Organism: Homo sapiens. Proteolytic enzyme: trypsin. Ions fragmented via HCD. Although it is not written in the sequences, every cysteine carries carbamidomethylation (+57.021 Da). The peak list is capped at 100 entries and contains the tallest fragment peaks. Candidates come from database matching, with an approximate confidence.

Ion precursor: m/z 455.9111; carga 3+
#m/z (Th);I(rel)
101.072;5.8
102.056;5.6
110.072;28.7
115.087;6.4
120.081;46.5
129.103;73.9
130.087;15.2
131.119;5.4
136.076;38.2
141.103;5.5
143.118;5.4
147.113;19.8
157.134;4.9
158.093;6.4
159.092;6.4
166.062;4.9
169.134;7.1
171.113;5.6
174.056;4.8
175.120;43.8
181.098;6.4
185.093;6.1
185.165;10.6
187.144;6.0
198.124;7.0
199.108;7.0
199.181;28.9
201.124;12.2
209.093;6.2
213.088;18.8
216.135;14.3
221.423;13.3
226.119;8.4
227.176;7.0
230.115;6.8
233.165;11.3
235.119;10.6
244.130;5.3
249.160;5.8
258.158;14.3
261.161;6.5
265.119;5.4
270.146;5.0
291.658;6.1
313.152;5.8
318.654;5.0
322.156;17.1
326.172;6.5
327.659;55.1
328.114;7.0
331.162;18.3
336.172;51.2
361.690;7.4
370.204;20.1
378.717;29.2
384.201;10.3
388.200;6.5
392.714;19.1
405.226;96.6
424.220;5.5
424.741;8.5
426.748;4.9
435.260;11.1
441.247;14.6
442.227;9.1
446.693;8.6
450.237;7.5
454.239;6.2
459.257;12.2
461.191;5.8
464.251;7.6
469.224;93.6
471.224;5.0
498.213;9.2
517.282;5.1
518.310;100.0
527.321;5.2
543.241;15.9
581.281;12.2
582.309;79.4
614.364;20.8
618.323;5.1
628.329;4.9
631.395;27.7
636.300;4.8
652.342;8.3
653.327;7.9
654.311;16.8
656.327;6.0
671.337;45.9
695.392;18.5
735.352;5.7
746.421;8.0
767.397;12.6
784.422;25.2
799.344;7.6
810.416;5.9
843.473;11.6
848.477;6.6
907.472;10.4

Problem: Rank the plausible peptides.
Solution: KSKDPDILFM(+15.99)R
Confidence: very high

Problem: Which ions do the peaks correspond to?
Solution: 518.31: y4-CH4SO; 405.23: y3-CH4SO; 469.22: y3; 582.31: y4; 327.66: b6-NH3^2; 336.17: b6^2; 120.08: imm F; 671.34: b6; 175.12: y1; 199.18: internal IL-CO; 631.40: y5-CH4SO; 784.42: b7; 392.71: b7^2; 213.09: internal DP; 695.39: y5; 331.16: internal SKD; 322.16: y2; 654.31: b6-NH3; 441.25: b4-H2O; 216.14: b2; 258.16: y2-CH4SO; 767.40: b7-NH3; 459.26: b4; 843.47: y7-CH4SO; 233.17: internal LF-CO; 235.12: y3^2; 907.47: y7; 384.20: b7-NH3^2; 442.23: b4-NH3; 746.42: y6-CH4SO; 653.33: b6-H2O; 450.24: prec-NH3^3; 328.11: internal DPD; 198.12: b2-H2O; 227.18: internal IL; 199.11: b2-NH3; 326.17: internal PDI; 261.16: internal LF; 158.09: y1-NH3; 454.24: y7^2; 185.09: internal DP-CO; 291.66: y4^2; 810.42: y6; 313.15: internal SKD-H2O; 244.13: internal KD; 270.15: b5-NH3^2